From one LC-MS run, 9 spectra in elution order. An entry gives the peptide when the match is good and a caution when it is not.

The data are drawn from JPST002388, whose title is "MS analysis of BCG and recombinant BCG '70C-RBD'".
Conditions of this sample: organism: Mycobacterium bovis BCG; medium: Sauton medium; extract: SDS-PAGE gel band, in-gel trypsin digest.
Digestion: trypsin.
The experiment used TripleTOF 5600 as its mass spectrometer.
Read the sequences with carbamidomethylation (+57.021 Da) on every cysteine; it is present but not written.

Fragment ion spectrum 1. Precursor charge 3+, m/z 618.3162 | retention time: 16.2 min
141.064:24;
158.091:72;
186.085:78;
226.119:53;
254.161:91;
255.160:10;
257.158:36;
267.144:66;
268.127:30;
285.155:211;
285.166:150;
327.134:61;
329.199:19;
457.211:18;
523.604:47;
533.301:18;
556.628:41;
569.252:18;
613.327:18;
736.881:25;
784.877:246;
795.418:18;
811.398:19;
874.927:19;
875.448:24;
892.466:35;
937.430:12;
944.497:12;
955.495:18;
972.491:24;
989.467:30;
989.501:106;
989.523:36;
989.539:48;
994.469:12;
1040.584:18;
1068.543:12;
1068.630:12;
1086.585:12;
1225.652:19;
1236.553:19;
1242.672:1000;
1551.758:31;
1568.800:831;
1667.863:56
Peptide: NAVPNDPRPPM(+31.99)VTSGLR
Probability correct: 40%
Peaks accounted for: y5 (533.30); y7 (795.42); y8 (892.47); y9 (989.50); y11 (1242.67); y14 (1568.80); y14^2 (784.88); y14^3 (523.60); y15 (1667.86); y15^3 (556.63); b2 (186.09); b3 (285.16); y8-NH3 (875.45); y9-NH3 (972.49); y11-NH3 (1225.65); y11-NH3^2 (613.33); y14-NH3 (1551.76); b3-H2O (267.14); b3-NH3 (268.13); a2 (158.09); a3 (257.16); internal PR (254.16); internal PND (327.13); internal PPM(+31.99)V (457.21); internal PR M+1 (255.16)

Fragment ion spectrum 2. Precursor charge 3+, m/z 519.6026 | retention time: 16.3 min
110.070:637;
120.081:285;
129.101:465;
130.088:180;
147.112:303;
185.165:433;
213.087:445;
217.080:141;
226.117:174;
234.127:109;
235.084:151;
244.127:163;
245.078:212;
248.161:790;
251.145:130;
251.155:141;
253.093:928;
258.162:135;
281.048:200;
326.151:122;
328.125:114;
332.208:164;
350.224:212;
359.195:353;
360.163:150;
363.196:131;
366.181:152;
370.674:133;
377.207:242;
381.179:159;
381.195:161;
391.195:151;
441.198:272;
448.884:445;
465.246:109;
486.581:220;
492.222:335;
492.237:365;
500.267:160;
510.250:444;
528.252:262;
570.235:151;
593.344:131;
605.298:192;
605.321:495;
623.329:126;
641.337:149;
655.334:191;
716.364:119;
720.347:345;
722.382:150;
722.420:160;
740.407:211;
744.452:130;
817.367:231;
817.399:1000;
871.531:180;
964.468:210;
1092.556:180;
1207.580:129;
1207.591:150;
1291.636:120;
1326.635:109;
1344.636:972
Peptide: VLHDKFPDLN(+0.98)ETK
Probability correct: 99%
Peaks accounted for: y1 (147.11); y2 (248.16); y3 (377.21); y4 (492.24); y5 (605.32); y6 (720.35); y7 (817.40); y8 (964.47); y9 (1092.56); y10 (1207.58); y11 (1344.64); y11^3 (448.88); y12^3 (486.58); b3 (350.22); b4 (465.25); b5 (593.34); b6 (740.41); b11^2 (655.33); y1-H2O (129.10); y1-NH3 (130.09); y3-H2O (359.20); y3-NH3 (360.16); y11-H2O (1326.64); b3-H2O (332.21); b6-H2O (722.38); b11-H2O (1291.64); a2 (185.17); internal PD (213.09); internal N(+0.98)E-CO (217.08); internal DK (244.13); internal N(+0.98)E (245.08); internal LH (251.16); internal HD (253.09); internal LHD (366.18); internal HDK (381.20); internal DKF (391.20); internal PDLN(+0.98) (441.20); internal HDKF (528.25); Imm-H (110.07); Imm-F (120.08)

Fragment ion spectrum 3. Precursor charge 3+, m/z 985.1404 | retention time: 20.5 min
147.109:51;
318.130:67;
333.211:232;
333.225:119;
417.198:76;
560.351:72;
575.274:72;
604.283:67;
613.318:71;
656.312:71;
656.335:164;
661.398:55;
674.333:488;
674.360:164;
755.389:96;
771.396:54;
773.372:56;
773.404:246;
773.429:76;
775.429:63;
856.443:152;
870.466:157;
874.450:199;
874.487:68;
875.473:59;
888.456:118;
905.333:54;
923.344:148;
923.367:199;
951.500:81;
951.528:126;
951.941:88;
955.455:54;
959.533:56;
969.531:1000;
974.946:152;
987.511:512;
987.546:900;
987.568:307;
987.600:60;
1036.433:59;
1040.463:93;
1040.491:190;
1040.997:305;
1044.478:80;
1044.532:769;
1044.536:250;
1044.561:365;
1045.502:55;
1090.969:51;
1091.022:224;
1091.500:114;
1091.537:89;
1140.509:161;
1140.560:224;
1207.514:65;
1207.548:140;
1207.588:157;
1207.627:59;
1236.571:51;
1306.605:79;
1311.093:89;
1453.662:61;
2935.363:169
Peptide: TTDVTGVVTLPEGTEM(+15.99)VM(+31.99)PGDNTNISVK
Probability correct: 90%
Peaks accounted for: y1 (147.11); y3 (333.21); y5 (560.35); y6 (661.40); y7 (775.43); y10 (1044.53); y11 (1207.55); y11^2 (604.28); y12 (1306.61); y13 (1453.66); y19^2 (1040.49); y20^2 (1091.02); y21^2 (1140.56); b3 (318.13); b4 (417.20); b6 (575.27); b7 (674.33); b8 (773.40); b9 (874.45); b10 (987.55); y18-H2O^2 (974.95); b7-H2O (656.34); b8-H2O (755.39); b9-H2O (856.44); b10-H2O (969.53); a10 (959.53); y19^2 M+1 (1041.00); y20^2 M+1 (1091.54)

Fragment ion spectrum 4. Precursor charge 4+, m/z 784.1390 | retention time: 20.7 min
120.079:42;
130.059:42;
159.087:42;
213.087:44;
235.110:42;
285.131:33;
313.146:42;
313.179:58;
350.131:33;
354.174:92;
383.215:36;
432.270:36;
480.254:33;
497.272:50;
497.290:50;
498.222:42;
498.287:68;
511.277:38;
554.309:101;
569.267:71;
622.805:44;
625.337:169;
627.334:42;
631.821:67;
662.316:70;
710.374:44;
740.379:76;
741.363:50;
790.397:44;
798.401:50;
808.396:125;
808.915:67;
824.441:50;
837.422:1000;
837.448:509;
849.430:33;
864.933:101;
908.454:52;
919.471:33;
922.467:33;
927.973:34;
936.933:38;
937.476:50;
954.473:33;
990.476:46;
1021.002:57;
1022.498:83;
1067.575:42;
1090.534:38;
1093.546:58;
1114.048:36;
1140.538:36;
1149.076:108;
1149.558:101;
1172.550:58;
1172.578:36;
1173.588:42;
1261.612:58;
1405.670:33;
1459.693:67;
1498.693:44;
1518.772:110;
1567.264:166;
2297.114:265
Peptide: FSDPSKPN(+0.98)GQIWTGVIGSPAANAPDAGPPQR
Probability correct: 85%
Peaks accounted for: y4 (497.29); y5 (554.31); y6 (625.34); y6^2 (313.18); y7 (740.38); y8 (837.42); y9 (908.45); y10 (1022.50); y11 (1093.55); y13 (1261.61); y15 (1405.67); y16 (1518.77); b2 (235.11); b3 (350.13); b6 (662.32); b11 (1172.55); b13 (1459.69); b15^2 (808.40); b16^2 (864.93); b18^2 (936.93); b20^2 (1021.00); b23 (2297.11); b23^2 (1149.08); y3-NH3 (383.22); y4-NH3 (480.25); y13-NH3^2 (622.81); b7-H2O (741.36); b14-H2O (1498.69); b18-H2O^2 (927.97); b23-NH3^2 (1140.54); precursor^2 (1567.26); internal DP (213.09); internal GSPA (313.15); internal PAAN (354.17); Imm-F (120.08)

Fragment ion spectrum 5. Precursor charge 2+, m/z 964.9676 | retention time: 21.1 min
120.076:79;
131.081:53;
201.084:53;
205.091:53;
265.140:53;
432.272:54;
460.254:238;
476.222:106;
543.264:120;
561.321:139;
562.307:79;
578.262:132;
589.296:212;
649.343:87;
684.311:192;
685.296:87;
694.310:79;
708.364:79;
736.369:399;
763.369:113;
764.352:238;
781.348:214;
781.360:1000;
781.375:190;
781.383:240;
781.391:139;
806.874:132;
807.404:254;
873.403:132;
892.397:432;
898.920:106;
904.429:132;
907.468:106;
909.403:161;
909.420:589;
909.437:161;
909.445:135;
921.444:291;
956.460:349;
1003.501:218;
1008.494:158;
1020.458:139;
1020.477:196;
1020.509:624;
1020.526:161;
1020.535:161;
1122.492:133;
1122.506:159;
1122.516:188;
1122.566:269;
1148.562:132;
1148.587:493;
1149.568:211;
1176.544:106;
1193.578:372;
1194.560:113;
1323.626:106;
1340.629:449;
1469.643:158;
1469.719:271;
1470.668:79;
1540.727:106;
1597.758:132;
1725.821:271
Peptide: ALFGAEFANVQPHSGAQAN
Probability correct: 99%
Peaks accounted for: y7 (684.31); y8 (781.36); y9 (909.42); y10 (1008.49); y11 (1122.52); y12 (1193.58); y13 (1340.63); y14 (1469.64); y15 (1540.73); b5 (460.25); b6 (589.30); b7 (736.37); b8 (807.40); b9 (921.44); b10 (1020.51); b11 (1148.56); b14 (1469.72); b16 (1597.76); b17 (1725.82); b18^2 (898.92); y8-H2O (763.37); y8-NH3 (764.35); y9-NH3 (892.40); y12-NH3 (1176.54); y13-NH3 (1323.63); b9-NH3 (904.43); b10-NH3 (1003.50); a7 (708.36); precursor-NH3^2 (956.46); internal AE (201.08); internal PHSGAQ (578.26); y14 M+1 (1470.67)

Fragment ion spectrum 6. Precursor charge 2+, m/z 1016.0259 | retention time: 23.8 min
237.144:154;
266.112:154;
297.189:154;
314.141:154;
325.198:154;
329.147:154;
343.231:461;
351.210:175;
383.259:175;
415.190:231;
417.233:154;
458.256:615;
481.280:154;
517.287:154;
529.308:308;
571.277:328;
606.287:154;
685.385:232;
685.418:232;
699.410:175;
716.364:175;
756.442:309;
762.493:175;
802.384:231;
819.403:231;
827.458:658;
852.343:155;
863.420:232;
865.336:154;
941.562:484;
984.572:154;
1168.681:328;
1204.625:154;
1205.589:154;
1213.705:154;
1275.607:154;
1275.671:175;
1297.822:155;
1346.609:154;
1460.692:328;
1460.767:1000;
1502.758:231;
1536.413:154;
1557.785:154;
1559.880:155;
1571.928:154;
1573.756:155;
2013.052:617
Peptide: NAQTGVYEDLLAAGVADPVK
Probability correct: 99%
Peaks accounted for: y3 (343.23); y4 (458.26); y5 (529.31); y7 (685.39); y8 (756.44); y9 (827.46); y12 (1168.68); y14 (1460.77); y15 (1559.88); b3 (314.14); b4 (415.19); b6 (571.28); b8 (863.42); b11 (1204.63); b12 (1275.61); b13 (1346.61); b15 (1502.76); b16 (1573.76); b7-H2O (716.36)

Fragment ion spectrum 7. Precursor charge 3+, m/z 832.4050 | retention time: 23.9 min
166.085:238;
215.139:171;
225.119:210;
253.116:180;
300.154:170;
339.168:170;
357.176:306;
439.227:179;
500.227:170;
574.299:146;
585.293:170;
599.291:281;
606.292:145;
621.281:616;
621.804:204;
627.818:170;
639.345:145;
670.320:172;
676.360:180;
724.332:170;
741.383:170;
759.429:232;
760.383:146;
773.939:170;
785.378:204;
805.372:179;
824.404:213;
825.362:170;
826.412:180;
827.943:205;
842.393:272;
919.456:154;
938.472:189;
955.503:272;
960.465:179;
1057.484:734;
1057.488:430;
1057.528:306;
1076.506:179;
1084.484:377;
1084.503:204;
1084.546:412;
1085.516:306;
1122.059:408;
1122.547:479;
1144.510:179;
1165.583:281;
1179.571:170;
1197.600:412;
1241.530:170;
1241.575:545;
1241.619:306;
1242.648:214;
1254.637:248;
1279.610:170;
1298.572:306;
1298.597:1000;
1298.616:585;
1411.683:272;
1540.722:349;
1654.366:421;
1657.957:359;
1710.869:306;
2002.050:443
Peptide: ELNVEAEGIEIGPSPAEADHIASF
Probability correct: 99%
Peaks accounted for: y1 (166.09); y2 (253.12); y5 (574.30); y7 (760.38); y9 (960.47); y10 (1057.49); y11 (1144.51); y12 (1241.58); y12^2 (621.28); y13 (1298.60); y14 (1411.68); y15 (1540.72); y17 (1710.87); b3 (357.18); b5 (585.29); b7 (785.38); b8 (842.39); b9 (955.50); b10 (1084.50); b11 (1197.60); b12 (1254.64); b22^2 (1122.06); b23^2 (1165.58); b2-H2O (225.12); b3-H2O (339.17); b4-NH3 (439.23); b8-H2O (824.40); b8-NH3 (825.36); b9-NH3 (938.47); b11-H2O (1179.57); a2 (215.14); precursor-H2O^3 (826.41); internal VEA (300.15); b22^2 M+1 (1122.55)

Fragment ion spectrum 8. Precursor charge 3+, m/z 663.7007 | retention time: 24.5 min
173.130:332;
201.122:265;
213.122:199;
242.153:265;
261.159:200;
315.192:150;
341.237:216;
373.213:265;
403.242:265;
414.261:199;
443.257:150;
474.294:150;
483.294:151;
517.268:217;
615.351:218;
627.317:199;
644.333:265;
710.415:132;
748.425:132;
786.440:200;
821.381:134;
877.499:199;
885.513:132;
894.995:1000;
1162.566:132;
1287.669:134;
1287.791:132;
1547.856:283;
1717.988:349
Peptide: SIAGLFLTTEAVVADKPEK
Probability correct: 90%
Peaks accounted for: y3 (373.21); y7 (786.44); y8 (885.51); y8^2 (443.26); y12 (1287.67); y12^2 (644.33); y14 (1547.86); y16 (1717.99); y17^2 (895.00); b2 (201.12); y4-H2O (483.29); y4-H2O^2 (242.15); a2 (173.13); internal LF (261.16)

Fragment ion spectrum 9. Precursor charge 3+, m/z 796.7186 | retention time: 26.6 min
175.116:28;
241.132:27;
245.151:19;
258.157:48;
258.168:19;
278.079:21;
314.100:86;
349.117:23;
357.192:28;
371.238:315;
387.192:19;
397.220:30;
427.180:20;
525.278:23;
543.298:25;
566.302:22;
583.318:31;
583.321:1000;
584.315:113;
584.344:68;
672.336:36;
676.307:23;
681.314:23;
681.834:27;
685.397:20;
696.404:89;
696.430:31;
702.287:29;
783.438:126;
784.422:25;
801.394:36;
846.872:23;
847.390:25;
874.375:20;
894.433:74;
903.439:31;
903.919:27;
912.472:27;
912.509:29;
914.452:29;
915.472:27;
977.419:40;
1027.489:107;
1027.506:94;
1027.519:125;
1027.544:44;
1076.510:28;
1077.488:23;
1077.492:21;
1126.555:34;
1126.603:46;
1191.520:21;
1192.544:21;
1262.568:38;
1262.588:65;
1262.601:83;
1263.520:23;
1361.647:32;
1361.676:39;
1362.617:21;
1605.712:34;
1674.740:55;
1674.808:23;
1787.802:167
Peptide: WVASVEELM(+31.99)NAVDESIPDPVR
Probability correct: 90%
Peaks accounted for: y1 (175.12); y3 (371.24); y5 (583.32); y6 (696.40); y7 (783.44); y8 (912.47); y9 (1027.51); y10 (1126.56); b3 (357.19); b5 (543.30); b6 (672.34); b7 (801.39); b8 (914.45); b9 (1077.49); b10 (1191.52); b11 (1262.57); b12 (1361.65); b14 (1605.71); y5-NH3 (566.30); b5-H2O (525.28); b15-H2O (1674.74); b16-H2O (1787.80); a2 (258.16); internal M(+31.99)N (278.08); internal M(+31.99)NA (349.12); internal ASVE (387.19); y5 M+1 (584.32)